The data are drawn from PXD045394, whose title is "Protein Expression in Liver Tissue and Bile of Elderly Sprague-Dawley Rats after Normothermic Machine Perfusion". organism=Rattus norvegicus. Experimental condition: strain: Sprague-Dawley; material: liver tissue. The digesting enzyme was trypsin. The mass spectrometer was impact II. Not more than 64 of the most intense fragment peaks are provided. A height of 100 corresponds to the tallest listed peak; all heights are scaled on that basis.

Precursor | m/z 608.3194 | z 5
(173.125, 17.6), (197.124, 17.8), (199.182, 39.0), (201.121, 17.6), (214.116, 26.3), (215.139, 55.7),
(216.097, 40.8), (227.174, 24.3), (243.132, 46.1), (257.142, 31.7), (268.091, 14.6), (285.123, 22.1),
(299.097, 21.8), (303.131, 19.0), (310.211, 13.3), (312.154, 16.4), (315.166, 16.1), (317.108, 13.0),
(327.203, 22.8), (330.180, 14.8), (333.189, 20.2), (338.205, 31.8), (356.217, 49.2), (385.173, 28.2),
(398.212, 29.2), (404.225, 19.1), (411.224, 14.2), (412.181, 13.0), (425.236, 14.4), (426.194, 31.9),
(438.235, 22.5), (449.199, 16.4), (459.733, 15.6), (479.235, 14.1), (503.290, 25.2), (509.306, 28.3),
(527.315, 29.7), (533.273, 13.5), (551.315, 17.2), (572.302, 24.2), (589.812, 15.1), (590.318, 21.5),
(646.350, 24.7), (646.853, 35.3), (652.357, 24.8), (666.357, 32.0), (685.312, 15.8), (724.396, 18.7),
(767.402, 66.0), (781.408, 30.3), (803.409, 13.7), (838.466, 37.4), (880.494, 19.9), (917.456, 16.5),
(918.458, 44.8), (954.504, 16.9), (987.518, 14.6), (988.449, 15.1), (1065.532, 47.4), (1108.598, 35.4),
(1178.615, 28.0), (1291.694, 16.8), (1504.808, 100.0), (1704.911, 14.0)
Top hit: ELLFSVDNSISQSIGGVILFHETLYQK
Confidence in the match: 0.99
Elemental formula: C139H217N33O43
Matched intensity: 60%
Backbone bonds with an ion: 16 of 26
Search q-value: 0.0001
Protein: Fructose-bisphosphate aldolase B (Aldob, P00884)
Taxon: Rattus norvegicus
Fragment annotation: y_3 (438.235), y_4 (551.315), y_5 (652.357), y_6 (781.408), y_7^2 (459.733), y_8 (1065.532), y_8^2 (533.273), y_9 (1178.615), y_9^2 (589.812), y_10 (1291.694), y_10^2 (646.350), y_12^2 (724.396), y_13 (1504.808), y_15 (1704.911), b_2 (243.132), b_3 (356.217), b_4 (503.290), b_5 (590.318), b_8 (918.458), y_20-H2O^2 (1108.598), b_3-H2O (338.205), b_5-H2O (572.302), b_9-NH3 (988.449), a_2 (215.139), int(SI) (201.121), int(GGV) (214.116), int(SQ) (216.097), int(LL) (227.174), int(DNS-H2O) (299.097), int(SQS) (303.131), int(NSI) (315.166), int(DNS) (317.108), int(IGGV) (327.203), int(FSVD) (449.199), y_10^2+i (646.853)